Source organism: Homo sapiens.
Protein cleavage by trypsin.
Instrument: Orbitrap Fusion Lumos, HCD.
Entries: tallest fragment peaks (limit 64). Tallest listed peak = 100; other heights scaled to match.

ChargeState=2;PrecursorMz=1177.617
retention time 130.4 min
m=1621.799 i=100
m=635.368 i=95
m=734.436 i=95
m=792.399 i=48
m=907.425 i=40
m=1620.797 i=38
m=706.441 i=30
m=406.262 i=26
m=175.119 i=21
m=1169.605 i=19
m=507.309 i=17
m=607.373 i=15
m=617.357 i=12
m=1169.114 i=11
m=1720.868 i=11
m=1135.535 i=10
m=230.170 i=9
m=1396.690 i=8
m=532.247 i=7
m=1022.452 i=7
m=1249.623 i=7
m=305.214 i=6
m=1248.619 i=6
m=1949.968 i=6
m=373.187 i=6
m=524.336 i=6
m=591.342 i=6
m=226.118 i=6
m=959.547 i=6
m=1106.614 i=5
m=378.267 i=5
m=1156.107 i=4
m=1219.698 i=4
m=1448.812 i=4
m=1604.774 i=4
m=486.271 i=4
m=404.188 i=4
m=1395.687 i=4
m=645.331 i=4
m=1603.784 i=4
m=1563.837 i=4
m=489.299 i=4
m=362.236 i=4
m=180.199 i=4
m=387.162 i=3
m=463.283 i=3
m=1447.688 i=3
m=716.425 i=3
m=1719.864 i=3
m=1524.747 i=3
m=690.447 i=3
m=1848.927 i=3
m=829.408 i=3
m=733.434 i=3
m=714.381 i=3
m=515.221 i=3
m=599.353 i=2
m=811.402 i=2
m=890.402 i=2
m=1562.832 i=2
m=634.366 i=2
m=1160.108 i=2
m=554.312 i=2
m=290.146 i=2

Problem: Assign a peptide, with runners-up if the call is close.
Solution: [TMTpro]-TTQVPQFILDDFIQNDR
Probability: 0.99

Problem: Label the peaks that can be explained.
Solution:
y1	175.12
y2	290.15
y3	404.19
y4	532.25
y5	645.33
y6	792.40
y7	907.43
y8	1022.45
y9	1135.54
y10	1248.62
y11	1395.69
y13	1620.80
y14	1719.86
b1	406.26
b2	507.31
b3	635.37
b4	734.44
b6	959.55
b7	1106.61
b8	1219.70
b11	1562.83
y3-NH3	387.16
y4-NH3	515.22
y7-NH3	890.40
y13-NH3	1603.78
b2-H2O	489.30
b3-H2O	617.36
b4-H2O	716.43
a1	378.27
a3	607.37
a4	706.44
p-NH3 2+	1169.11
int. PQ	226.12
int. PQF	373.19
int. PQFI	486.27
int. PQFIL	599.35
int. PQFILD	714.38
cleaved tag	305.21
p-NH3 2+ isotope	1169.61
y10 isotope	1249.62
b11 isotope	1563.84
y13-NH3 isotope	1604.77

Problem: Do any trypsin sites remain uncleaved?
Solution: None.

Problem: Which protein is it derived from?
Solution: ATP-dependent RNA helicase A (DHX9, Q08211), residues 418 to 434.